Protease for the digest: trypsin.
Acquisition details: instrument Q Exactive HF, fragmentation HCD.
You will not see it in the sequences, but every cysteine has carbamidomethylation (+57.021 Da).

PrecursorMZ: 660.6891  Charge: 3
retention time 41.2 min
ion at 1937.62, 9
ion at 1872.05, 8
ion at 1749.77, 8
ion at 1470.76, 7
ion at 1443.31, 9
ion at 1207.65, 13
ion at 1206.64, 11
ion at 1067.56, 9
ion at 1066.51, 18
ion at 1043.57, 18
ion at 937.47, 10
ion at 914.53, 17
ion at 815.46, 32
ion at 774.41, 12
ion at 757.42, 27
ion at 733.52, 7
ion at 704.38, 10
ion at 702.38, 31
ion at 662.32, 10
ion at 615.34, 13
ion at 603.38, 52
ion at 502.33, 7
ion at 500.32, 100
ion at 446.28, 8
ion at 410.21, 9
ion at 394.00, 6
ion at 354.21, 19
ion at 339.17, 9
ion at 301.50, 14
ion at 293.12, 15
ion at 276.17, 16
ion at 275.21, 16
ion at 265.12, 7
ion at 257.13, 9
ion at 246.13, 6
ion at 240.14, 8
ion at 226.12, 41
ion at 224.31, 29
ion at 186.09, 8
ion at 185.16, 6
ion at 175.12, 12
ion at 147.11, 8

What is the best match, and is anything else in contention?
FKEINAAYEVLSDPQKK
Certainty: high

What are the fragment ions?
147.11 y1; 186.09 internal NA; 226.12 internal PQ; 257.13 internal NAA; 265.12 internal YE-CO; 275.21 y2; 276.17 b2; 293.12 internal YE; 354.21 internal PQK; 500.32 y4; 615.34 y5; 702.38 y6; 774.41 b7; 815.46 y7; 914.53 y8; 937.47 b8; 1043.57 y9; 1066.51 b9; 1206.64 y10